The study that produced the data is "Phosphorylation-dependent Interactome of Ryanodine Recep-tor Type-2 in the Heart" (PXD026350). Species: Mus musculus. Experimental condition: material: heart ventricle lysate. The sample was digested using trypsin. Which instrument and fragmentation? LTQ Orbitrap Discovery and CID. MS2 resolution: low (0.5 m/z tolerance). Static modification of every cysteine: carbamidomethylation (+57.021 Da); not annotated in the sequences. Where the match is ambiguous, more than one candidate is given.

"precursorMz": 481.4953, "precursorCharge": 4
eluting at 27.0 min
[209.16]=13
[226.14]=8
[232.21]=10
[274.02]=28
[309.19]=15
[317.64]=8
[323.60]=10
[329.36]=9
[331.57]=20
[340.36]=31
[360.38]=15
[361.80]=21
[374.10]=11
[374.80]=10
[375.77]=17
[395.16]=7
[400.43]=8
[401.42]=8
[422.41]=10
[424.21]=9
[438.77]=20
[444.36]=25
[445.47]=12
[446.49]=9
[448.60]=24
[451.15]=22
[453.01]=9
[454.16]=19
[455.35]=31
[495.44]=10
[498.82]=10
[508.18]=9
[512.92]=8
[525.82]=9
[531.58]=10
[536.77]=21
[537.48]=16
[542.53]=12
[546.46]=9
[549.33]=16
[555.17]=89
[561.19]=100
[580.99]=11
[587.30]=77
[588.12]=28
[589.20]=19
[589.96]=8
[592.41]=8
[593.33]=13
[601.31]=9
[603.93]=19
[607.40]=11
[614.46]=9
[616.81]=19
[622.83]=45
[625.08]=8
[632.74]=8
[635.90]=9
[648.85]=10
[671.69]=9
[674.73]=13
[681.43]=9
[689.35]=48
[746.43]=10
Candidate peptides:
* NKANNHATYYAESVKGR - very strong, 99%
Theoretical neutral mass: 1921.9395 Da; Mass error: +6.6 ppm; Bond coverage: 10 of 16; From protein: Immunoglobulin heavy variable 6-6 (Ighv6-6, A0A075B5T3); Location: 72-88; Stretches of unproven order: N1-K2, A3-H6, S13-V14, G16-R17
Interpreted peaks: 232.21: y2, 340.36: b6++, 360.38: y3, 455.35: y8++, 536.77: y9++, 546.46: y5, 561.19: y15+++, 587.30: y10++, 622.83: y11++, 625.08: b11++, 689.35: b12++, 746.43: y7